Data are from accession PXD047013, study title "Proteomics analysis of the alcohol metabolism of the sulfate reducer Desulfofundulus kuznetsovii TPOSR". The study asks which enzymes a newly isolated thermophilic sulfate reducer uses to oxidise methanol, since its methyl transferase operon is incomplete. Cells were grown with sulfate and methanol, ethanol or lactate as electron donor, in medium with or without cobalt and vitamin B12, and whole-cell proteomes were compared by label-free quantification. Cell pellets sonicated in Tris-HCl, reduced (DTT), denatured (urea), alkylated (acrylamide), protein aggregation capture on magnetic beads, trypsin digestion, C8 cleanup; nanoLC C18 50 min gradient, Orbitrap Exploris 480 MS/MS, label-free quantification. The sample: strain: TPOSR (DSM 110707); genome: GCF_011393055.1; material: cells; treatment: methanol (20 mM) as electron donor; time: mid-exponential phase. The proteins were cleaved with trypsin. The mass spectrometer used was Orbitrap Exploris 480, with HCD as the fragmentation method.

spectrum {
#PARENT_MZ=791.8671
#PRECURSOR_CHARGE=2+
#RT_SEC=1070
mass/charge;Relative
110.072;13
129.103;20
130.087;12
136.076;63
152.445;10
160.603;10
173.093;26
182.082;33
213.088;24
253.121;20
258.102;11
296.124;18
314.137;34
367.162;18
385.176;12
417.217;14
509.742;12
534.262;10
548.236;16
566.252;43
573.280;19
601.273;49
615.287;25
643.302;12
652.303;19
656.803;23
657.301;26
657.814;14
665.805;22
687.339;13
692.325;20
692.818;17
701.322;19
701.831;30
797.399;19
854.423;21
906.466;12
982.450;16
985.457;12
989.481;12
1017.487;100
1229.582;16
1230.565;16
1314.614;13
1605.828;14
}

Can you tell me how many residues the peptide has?
Residue count: 14.

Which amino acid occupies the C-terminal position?
Tyrosine, Y.

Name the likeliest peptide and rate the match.
YGKDHPVGYPDTAY (99%)

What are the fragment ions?
110.072 immonium H, 136.076 immonium Y, 173.093 int. TA, 182.082 y1, 213.088 int. PD, 253.121 y2, 296.124 int. PDT-H2O, 314.137 int. PDT, 385.176 int. PDTA, 417.217 int. PVGY, 548.236 y5-H2O, 566.252 y5, 573.280 a5, 601.273 b5, 615.287 b11^2+, 656.803 b12-H2O^2+, 657.301 b12-NH3^2+, 665.805 b12^2+, 692.325 b13-H2O^2+, 692.818 b13-NH3^2+, 701.322 b13^2+, 701.831 y13-NH3^2+, 797.399 b7, 854.423 b8, 982.450 y9, 1017.487 b9, 1229.582 b11

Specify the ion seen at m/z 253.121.
The signal at m/z 253.121 is annotated y2: the last 2 residues (AY), charge 1+.

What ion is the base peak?
m/z 1017.487 = b9; the first 9 residues (YGKDHPVGY), charge 1+.

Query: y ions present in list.
y1, y2, y5 and y9.